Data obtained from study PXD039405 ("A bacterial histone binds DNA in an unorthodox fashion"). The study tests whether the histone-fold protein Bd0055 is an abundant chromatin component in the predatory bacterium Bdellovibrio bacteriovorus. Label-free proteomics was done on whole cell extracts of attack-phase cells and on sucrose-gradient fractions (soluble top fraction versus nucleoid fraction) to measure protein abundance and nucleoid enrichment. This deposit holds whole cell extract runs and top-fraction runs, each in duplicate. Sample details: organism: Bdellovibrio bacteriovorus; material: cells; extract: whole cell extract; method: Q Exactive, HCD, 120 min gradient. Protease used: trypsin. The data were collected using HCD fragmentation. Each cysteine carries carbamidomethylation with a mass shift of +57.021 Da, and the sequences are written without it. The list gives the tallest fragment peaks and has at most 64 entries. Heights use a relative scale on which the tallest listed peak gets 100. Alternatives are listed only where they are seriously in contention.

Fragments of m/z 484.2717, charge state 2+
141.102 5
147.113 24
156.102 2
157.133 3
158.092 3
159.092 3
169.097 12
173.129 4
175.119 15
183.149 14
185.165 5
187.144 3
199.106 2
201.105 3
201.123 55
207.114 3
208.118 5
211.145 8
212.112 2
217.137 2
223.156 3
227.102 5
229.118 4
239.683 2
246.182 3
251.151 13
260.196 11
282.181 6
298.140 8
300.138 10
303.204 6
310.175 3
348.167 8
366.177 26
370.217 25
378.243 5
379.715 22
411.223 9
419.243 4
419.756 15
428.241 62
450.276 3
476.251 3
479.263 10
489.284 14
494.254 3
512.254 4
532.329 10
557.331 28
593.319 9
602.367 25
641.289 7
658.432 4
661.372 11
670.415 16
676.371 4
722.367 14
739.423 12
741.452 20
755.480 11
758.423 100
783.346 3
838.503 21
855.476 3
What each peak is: [(147.11, "y1 +K"), (246.18, "y2 +V"), (303.20, "y3 +G"), (489.28, "y4 +W"), (602.37, "y5 +L"), (739.42, "y6 +H"), (370.22, "y6++"), (229.12, "b2 +DI"), (366.18, "b3 +H"), (479.26, "b4 +L"), (722.37, "b6 +WG"), (411.22, "b7++ +V"), (348.17, "b3-H2O"), (201.12, "a2"), (494.25, "internal HLWG"), (159.09, "W immonium")]
Candidate: DIHLWGVK
Posterior probability: 0.99
Formula: C46H70N12O11 | Error: +0.2 ppm | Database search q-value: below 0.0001 | Neutral mass: 966.529 Da
Further peaks fit a co-eluting peptide: IPPEILMR [z=2] - y1 175.12, b2 211.15, y3 419.24, y4 532.33, y5 661.37, y6 758.42, y7 855.48